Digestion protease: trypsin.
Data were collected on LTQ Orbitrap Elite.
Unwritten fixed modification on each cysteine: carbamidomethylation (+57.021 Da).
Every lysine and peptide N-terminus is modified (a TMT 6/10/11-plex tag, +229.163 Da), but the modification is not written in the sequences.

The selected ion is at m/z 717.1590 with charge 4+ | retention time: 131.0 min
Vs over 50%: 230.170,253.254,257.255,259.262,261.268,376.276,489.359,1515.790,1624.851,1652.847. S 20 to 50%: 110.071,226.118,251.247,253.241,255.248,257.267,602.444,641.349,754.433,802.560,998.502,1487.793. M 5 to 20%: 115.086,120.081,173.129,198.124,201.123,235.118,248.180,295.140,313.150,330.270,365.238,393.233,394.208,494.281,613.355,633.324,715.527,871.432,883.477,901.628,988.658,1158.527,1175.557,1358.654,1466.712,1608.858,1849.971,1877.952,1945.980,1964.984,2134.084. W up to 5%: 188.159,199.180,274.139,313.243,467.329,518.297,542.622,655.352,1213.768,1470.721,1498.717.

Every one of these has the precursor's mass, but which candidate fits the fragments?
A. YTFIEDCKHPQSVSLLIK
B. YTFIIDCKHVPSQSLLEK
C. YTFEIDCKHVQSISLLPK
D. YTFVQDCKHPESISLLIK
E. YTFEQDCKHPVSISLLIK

Candidate A, YTFIEDCKHPQSVSLLIK. Looking at matched b and y ions, we get 19 for A, 5 for B, 10 for C, 8 for D and 8 for E.

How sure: secure, 99%
Explained peaks: [(230.170, "whole tag"), (1515.790, "b8"), (489.359, "y2"), (376.276, "y1"), (1652.847, "b9"), (1624.851, "a9"), (1487.793, "a8"), (602.444, "y3"), (110.071, "Imm-H"), (641.349, "b3"), (802.560, "y5"), (226.118, "PQ internal"), (998.502, "b6"), (754.433, "b4"), (494.281, "b2"), (715.527, "y4"), (313.150, "PQS internal"), (393.233, "b1"), (295.140, "PQS-H2O internal"), (988.658, "y7"), (1849.971, "a11"), (198.124, "PQ-CO internal"), (901.628, "y6"), (365.238, "a1"), (2134.084, "b14-NH3"), (613.355, "a3"), (120.081, "Imm-F"), (173.129, "SL-CO internal"), (1158.527, "b7"), (1877.952, "b11"), (1964.984, "b12"), (883.477, "b5"), (201.123, "SL internal"), (633.324, "DCK internal"), (235.118, "HP internal"), (655.352, "CKH internal"), (274.139, "SVS internal"), (1213.768, "y9"), (518.297, "CK internal")]